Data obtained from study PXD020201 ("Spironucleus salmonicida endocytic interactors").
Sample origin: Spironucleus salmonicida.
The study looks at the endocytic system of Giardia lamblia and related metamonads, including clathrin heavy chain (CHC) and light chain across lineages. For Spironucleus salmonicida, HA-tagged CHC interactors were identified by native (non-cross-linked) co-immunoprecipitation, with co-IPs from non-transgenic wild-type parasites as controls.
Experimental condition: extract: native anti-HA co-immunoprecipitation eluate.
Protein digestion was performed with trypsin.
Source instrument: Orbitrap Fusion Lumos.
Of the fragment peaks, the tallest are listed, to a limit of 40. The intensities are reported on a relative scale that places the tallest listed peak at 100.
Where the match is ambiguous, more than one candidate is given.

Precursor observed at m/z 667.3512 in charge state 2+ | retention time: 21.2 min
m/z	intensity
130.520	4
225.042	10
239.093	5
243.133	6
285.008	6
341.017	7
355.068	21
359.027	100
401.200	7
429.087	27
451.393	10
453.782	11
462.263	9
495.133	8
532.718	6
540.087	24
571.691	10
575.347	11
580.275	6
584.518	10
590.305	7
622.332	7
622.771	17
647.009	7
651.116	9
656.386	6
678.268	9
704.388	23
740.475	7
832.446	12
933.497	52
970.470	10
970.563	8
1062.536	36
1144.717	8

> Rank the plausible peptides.
ASLETQEITVSR
Match confidence: 99%

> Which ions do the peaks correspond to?
401.200 (b4), 462.263 (y4), 575.347 (y5), 704.388 (y6), 832.446 (y7), 933.497 (y8), 1062.536 (y9)